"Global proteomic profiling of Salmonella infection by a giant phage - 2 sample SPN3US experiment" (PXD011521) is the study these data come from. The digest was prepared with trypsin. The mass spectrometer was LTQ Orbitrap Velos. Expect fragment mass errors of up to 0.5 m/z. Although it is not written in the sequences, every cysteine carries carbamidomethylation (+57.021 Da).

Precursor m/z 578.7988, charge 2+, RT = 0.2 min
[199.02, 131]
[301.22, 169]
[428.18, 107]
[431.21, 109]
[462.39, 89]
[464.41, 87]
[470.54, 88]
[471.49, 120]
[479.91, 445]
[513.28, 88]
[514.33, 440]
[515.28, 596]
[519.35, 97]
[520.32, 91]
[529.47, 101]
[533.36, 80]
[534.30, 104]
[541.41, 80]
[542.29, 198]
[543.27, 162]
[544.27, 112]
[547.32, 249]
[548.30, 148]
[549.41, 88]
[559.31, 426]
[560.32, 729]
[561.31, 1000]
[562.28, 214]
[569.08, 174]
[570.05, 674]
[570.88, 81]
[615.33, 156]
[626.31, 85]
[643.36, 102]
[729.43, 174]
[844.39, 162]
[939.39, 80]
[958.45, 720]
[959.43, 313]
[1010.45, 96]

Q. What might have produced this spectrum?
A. {"VVNDNTPQAAK": "99%"}

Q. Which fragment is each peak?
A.
199.02	b2
428.18	b4
479.91	y9^2
514.33	y5
529.47	y10^2
542.29	b5
570.05	precursor-H2O^2
615.33	y6
626.31	b6-NH3
643.36	b6
729.43	y7
844.39	y8
939.39	b9
958.45	y9
959.43	y9 M+1
1010.45	b10

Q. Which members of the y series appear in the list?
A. y5, y6, y7, y8, y9 and y10.

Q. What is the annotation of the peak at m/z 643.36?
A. What appears at m/z 643.36 is b6, namely the first 6 residues (VVNDNT), charge 1+.

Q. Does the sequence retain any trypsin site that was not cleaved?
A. Count: 0.